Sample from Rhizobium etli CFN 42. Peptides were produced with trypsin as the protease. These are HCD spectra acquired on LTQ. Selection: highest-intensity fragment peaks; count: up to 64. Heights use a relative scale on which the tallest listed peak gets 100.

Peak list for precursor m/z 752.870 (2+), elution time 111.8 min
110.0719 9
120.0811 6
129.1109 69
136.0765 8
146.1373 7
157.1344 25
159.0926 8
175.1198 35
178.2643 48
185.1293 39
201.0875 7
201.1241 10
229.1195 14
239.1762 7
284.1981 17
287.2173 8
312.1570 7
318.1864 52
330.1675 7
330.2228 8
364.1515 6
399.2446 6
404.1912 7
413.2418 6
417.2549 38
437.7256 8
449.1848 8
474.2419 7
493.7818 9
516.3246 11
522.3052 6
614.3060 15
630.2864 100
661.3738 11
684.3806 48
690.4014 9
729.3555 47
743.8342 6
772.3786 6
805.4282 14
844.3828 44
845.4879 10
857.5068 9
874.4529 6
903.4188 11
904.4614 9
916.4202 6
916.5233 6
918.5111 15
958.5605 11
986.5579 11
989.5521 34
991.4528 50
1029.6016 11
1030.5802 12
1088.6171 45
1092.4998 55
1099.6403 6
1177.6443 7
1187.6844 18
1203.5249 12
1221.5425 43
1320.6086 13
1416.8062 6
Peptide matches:
1. ALVETFDVPENDR (0.99)
Chemical formula: C65H101N17O24
Monoisotopic mass: 1503.7205 Da
Share of listed intensity explained: 45%
Backbone bonds with an ion: 9 of 12
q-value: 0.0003
Protein match: Hypothetical conserved protein (RHE_CH03539, Q2K4E1)
Location: 27-39
Neutral mass: 1503.725 Da
Fragment ions: 120.0811 = Imm-F, 157.1344 = a2, 175.1198 = y1, 185.1293 = b2, 201.1241 = internal-VE-CO, 229.1195 = internal-VE, 284.1981 = b3, 312.1570 = internal-DVP, 330.1675 = internal-VET, 364.1515 = internal-TFD, 404.1912 = y3, 413.2418 = b4, 630.2864 = y5, 729.3555 = y6, 844.3828 = y7, 991.4528 = y8, 1092.4998 = y9, 1203.5249 = y10-H2O, 1221.5425 = y10, 1320.6086 = y11